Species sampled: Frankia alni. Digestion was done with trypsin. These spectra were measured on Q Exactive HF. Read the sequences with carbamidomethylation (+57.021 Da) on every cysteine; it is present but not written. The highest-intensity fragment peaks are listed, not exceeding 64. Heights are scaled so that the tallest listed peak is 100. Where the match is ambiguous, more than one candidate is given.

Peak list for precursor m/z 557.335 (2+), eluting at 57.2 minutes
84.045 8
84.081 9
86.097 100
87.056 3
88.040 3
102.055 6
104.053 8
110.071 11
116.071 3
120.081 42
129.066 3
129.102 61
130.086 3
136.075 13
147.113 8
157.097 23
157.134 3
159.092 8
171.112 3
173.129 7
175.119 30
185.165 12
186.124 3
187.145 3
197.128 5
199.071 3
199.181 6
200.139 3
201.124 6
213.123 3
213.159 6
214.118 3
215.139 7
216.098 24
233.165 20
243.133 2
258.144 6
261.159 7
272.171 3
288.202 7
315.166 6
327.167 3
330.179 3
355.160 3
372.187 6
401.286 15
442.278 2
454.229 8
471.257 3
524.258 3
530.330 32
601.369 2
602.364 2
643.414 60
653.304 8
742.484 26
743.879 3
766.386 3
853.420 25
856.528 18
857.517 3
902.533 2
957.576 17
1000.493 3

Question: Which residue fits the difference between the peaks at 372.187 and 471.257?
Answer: Delta = 99.070; match: valine (V) (residue mass 99.068).

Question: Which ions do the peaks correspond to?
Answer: 175.119 (y1) | 288.202 (y2) | 401.286 (y3) | 530.330 (y4) | 643.414 (y5) | 742.484 (y6) | 856.528 (y7) | 957.576 (y8) | 157.097 (b2) | 258.144 (b3) | 372.187 (b4) | 471.257 (b5) | 355.160 (b4-NH3) | 454.229 (b5-NH3) | 129.102 (a2) | 173.129 (int(VT-CO)) | 185.165 (int(VL-CO)) | 186.124 (int(NV-CO)) | 201.124 (int(VT)) | 213.159 (int(VL)) | 214.118 (int(NV)) | 215.139 (int(LE-CO)) | 216.098 (int(TN)) | 243.133 (int(LE)) | 315.166 (int(VTN)) | 84.045 (Imm-E-H2O) | 86.097 (Imm-L/I) | 87.056 (Imm-N) | 102.055 (Imm-E)

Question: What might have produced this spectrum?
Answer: GVTNVLEILR 0.99
Further peaks fit a co-eluting peptide: LFSIEWYR (2+, m/z 557.29): 261.159 (b2) | 524.258 (y3) | 653.304 (y4) | 766.386 (y5) | 853.420 (y6) | 1000.493 (y7)